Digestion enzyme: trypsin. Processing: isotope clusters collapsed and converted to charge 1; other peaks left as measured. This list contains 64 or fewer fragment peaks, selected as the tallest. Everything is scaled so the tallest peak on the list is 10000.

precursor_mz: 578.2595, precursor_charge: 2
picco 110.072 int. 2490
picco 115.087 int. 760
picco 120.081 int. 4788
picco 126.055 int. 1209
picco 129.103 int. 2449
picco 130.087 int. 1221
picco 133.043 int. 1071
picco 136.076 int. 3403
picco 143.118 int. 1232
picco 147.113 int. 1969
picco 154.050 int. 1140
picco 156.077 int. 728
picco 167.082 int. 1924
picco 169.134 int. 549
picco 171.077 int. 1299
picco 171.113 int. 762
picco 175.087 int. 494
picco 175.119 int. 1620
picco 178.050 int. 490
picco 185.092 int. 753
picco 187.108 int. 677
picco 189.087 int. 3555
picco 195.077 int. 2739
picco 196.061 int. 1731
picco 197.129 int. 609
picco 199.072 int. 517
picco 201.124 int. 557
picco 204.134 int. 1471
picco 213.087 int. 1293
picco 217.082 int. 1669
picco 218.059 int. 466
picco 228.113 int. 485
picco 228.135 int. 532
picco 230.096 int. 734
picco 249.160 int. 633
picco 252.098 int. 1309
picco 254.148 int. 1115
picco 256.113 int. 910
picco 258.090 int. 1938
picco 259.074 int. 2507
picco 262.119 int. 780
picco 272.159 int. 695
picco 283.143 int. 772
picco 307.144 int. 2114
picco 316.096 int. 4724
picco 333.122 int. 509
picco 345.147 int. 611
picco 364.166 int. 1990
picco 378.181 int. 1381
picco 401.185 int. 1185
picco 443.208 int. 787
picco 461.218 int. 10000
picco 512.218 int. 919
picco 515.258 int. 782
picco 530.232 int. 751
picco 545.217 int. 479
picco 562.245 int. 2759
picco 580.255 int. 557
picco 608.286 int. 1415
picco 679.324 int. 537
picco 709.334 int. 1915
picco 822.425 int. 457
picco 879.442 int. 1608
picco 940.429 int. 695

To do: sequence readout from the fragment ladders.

The precursor, m/z 578.2595 with charge state 2+, has neutral mass 1154.504 Da.

Starting from water plus a proton (19.018), the y series reads from the C-terminus:
y1 147.113: +128.095 = K
y2 204.134: +57.021 = G
y3 364.166: +160.032 = C(+57.02)
y4 461.218: +97.052 = P
y5 608.286: +147.068 = F
y6 709.334: +101.048 = T
y7 822.425: +113.091 = L/I
y8 879.442: +57.017 = G
From: last y ion; to: whole peptide (MH+); difference: 276.07 = a gap that may be E + M(+15.99) (this step gives no order)

From these steps alone: (276.07 Da)GLTFPC[Carbamidomethyl]GK. L is written for L/I.

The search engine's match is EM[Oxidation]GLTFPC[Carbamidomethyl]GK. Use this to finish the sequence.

- EM[Oxidation]: calculated 276.078, observed 276.07
Whole peptide: calculated 1154.510 Da, measured 1154.504.

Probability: 0.99
Peaks accounted for: 120.081 (immonium F), 129.103 (y_1-H2O), 130.087 (y_1-NH3), 133.043 (immonium C(cam)), 147.113 (y_1), 187.108 (y_2-NH3), 204.134 (y_2), 213.087 (b_2-CH4SO), 254.148 (int GLT-H2O), 259.074 (b_2-H2O), 272.159 (int GLT), 316.096 (b_3-H2O), 364.166 (y_3), 443.208 (y_4-H2O), 461.218 (y_4), 530.232 (b_5-H2O), 608.286 (y_5), 709.334 (y_6), 822.425 (y_7), 879.442 (y_8)